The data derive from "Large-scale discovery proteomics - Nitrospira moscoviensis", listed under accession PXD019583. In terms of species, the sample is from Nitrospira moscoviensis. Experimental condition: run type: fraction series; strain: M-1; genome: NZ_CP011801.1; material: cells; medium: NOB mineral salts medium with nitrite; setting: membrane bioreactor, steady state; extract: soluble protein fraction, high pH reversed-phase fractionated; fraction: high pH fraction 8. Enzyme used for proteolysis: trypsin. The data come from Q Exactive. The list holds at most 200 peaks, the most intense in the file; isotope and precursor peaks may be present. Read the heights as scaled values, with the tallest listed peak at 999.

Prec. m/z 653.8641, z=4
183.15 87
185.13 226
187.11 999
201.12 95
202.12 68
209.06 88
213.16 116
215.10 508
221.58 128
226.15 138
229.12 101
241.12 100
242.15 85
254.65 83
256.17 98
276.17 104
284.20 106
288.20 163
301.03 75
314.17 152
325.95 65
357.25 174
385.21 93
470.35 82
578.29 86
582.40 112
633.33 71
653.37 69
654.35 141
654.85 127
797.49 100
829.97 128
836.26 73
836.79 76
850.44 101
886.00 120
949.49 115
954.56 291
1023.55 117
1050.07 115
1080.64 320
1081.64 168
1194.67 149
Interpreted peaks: y(3) +PIK = 357.25 | y(5) +PK = 582.40 | y(7) +NT = 797.49 | y(10) +PSV = 1080.64 | y(11) +N = 1194.67 | y(16)^2 = 886.00 | b(2) +DV = 215.10 | b(3) +V = 314.17 | b(4) +A = 385.21 | b(16)-17^2 = 850.44 | a(2) = 187.11 | AL internal = 185.13 | LS internal = 201.12 | PK internal = 226.15 | ALA internal = 256.17 | FK internal = 276.17 | VAL internal = 284.20 | y(10) 13C = 1081.64
Sequence: DVVALASWLSTFKNPSVNTPKPIK
Estimated confidence: very likely, 90%
Calculated monoisotopic mass: 2611.4374 Da | Mass error: -3.9 ppm | Explained intensity: 59% | Bond coverage: 9 of 23 | Protein match: Putative Monoheme cytochrome c (NITMOv2_0733, A0A0K2G8I5) | Residues: 243-266 | Measured neutral mass: 2611.427 Da